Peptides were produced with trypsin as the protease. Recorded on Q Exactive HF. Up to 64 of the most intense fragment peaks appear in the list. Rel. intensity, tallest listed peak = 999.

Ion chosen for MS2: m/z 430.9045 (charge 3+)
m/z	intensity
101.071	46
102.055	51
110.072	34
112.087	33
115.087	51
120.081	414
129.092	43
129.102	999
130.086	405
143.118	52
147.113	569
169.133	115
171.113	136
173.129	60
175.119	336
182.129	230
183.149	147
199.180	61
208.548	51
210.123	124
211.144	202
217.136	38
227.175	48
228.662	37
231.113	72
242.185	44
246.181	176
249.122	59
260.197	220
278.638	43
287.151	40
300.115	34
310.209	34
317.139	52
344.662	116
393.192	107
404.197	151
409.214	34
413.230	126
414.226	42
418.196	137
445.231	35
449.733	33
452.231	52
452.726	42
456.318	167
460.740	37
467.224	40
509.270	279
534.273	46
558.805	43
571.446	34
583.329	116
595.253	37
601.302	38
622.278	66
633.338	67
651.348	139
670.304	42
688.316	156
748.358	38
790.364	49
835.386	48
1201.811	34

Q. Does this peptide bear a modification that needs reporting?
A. Yes. Modification list: carbamidomethylation on C1.

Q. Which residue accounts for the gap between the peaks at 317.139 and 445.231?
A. The gap equals 128.092 and corresponds to lysine (K), which has a residue mass of 128.095.

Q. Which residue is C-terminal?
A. Lysine (K).

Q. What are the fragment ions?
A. y_1+ +K at 147.113 | y_2+ +V at 246.181 | y_4+ +PL at 456.318 | y_4++ at 228.662 | b_2+ +C[Carbamidomethyl]R at 317.139 | b_3+ +K at 445.231 | b_4++ +Q at 287.151 | b_5+ +D at 688.316 | b_5++ at 344.662 | b_6+ +F at 835.386 | b_6++ at 418.196 | y_1-H2O+ at 129.102 | y_1-NH3+ at 130.086 | b_2-NH3+ at 300.115 | b_4-NH3++ at 278.638 | b_5-H2O+ at 670.304 | Q immonium at 101.071 | R-NH3 immonium at 112.087 | F immonium at 120.081

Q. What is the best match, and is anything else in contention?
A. C[Carbamidomethyl]RKQDFPLVK (prob. 99%)

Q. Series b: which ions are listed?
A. b2, b3, b4, b5 and b6.